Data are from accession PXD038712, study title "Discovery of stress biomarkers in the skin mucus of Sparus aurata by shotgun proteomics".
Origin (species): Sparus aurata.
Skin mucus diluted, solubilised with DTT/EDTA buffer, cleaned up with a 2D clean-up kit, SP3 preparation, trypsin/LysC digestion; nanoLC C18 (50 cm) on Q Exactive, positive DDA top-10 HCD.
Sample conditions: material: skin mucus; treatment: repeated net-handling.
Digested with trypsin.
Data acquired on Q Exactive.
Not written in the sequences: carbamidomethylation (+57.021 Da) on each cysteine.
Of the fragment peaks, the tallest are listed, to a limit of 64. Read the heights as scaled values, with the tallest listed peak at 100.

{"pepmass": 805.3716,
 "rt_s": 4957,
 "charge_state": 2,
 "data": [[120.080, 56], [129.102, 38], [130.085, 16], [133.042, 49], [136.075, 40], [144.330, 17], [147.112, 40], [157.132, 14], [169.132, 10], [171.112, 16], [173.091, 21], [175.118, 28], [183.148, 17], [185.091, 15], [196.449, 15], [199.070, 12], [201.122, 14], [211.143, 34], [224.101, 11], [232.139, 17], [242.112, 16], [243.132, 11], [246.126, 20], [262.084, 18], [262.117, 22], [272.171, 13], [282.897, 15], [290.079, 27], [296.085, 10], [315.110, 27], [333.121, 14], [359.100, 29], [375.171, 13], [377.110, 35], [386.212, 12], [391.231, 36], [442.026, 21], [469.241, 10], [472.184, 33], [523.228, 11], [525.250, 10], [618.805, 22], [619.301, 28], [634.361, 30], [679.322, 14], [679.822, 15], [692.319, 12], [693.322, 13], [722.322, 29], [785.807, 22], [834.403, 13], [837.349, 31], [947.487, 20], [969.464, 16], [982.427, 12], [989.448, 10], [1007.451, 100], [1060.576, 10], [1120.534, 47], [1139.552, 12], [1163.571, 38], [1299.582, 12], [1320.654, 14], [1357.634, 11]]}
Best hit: CESLLGLDQATCSR
Reliability: 0.99
Runners-up: none in contention
PTMs: only the fixed ones
Cleavages seen: 8 of 13
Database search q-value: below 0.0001
Organism: Sparus aurata
Precursor neutral mass: 1608.729 Da
Peak identities: 133.04 a1 | 175.12 y1 | 262.08 a2 | 290.08 b2 | 315.11 internal ATC-18 | 333.12 internal ATC | 359.10 b3-18 | 377.11 b3 | 472.18 b4-18 | 523.23 y4 | 722.32 y6 | 837.35 y7 | 989.45 y9-18 | 1007.45 y9 | 1120.53 y10 | 1320.65 y12